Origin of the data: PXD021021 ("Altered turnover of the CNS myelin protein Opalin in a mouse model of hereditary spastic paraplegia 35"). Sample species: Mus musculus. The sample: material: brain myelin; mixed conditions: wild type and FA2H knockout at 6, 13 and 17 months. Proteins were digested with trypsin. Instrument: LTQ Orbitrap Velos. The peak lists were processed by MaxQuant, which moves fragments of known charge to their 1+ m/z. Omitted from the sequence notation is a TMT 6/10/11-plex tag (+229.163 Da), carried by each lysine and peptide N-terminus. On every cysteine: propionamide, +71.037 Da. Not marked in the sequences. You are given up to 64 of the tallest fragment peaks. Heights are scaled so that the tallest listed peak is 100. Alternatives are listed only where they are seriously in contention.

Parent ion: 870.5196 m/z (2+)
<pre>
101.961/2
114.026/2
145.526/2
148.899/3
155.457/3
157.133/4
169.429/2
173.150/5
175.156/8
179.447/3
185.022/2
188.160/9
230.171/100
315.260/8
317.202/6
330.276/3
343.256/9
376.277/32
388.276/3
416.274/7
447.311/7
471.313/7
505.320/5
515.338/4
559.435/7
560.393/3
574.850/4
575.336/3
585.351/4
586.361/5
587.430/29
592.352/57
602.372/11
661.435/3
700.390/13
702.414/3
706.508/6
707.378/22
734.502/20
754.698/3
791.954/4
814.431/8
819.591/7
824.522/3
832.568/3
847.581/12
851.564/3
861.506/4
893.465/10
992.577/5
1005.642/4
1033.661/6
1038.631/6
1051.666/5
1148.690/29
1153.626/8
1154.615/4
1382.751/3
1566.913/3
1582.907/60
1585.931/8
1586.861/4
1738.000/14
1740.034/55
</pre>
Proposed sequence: KFIWN[+0.9840]SEK, probability 0.99
Formula: C74[13C]12H133N14[15N]3O20
Precursor mass error: +1.2 ppm
Backbone bonds with an ion: 7 of 7
Residues the ladder does not order: none
Identified fragments:
cleaved tag	230.17
y3	592.35
parent	1740.03
y1	376.28
b1	587.43
b5	1148.69
y4	707.38
b2	734.50
b3	847.58
y5	893.47
a3	819.59
a1	559.44
b4	1033.66
a2	706.51
y2	505.32
b5²⁺	574.85
parent-H2O²⁺	861.51